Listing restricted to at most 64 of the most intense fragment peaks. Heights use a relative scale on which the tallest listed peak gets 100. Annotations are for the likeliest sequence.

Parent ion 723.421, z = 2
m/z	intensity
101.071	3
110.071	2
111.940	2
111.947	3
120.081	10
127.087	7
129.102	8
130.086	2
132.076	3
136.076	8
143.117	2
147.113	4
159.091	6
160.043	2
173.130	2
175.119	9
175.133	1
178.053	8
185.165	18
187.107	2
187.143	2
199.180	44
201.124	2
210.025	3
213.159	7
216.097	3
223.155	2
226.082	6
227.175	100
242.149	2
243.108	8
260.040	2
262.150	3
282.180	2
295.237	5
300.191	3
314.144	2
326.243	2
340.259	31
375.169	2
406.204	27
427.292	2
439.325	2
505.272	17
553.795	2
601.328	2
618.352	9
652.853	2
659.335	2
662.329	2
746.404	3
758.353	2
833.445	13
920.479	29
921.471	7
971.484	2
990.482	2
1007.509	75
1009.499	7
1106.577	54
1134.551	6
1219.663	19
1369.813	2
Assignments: 227.175 b2, 1007.509 y10, 1106.577 y11, 199.180 a2, 340.259 b3, 920.479 y9, 406.204 y4, 1219.663 y12, 185.165 int IV-28, 505.272 y5, 833.445 y8, 618.352 y6, 175.119 y1, 213.159 int IV, 262.150 y2, 216.097 int SQ, 300.191 int IVS, 101.071 imm(Q), 990.482 y10-17, 326.243 int LIV, 282.180 int IVS-18, 601.328 y6-17, 439.325 b4, 187.107 int VS, 553.795 y11^2, 242.149 int QL
Rank 1: LLIVSSSQLVGSSR
Posterior probability: 99%
Other possibilities: nothing close
Mods: none | Formula: C62H112N18O21 | Calculated monoisotopic mass: 1444.8249 Da | Matched intensity: 77% | Backbone bonds with an ion: 10 of 13 | Observed mass: 1444.827 Da | Order not fixed by the main ion series: S7-Q8, G11-S12

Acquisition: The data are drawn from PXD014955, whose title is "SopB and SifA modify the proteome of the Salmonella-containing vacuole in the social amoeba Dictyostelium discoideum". Organisms in this study: Dictyostelium discoideum and Salmonella enterica subsp. enterica serovar Typhimurium str. 14028S. Conditions of this sample: fraction: gel slice 1. Digested with trypsin. Mass spectrometer Q Exactive, fragmentation HCD.